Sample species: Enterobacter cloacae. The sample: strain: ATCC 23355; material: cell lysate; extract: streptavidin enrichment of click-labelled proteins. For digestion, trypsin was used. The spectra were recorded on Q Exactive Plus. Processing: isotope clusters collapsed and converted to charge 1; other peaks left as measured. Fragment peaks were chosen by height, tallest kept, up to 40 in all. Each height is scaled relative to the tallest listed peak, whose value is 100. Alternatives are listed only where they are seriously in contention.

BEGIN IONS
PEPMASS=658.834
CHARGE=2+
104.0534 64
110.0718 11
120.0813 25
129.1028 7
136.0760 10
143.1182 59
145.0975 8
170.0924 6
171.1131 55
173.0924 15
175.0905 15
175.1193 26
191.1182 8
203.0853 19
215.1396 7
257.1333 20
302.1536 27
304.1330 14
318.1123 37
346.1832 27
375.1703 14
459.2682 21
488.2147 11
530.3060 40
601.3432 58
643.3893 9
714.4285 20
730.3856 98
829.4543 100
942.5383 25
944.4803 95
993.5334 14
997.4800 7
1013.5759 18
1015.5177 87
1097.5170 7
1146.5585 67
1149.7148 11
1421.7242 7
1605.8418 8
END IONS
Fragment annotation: 829.4543 (y8), 730.3856 (y7), 944.4803 (y9), 1015.5177 (y10), 1146.5585 (y11), 104.0534 (immonium M), 143.1182 (a2), 601.3432 (y6), 171.1131 (b2), 530.3060 (y5), 318.1123 (int. MAD), 346.1832 (y3), 302.1536 (b3), 175.1193 (y1), 459.2682 (y4), 203.0853 (int. MA), 175.0905 (int. MA-CO), 488.2147 (b5)
Possible sequences:
  AVMADVEAALGNR (prob. 0.99)
Chemical formula: C54H93N17O19S; Theoretical neutral mass: 1315.6554 Da; Residues whose order the peaks leave open: A1-V2, G11-N12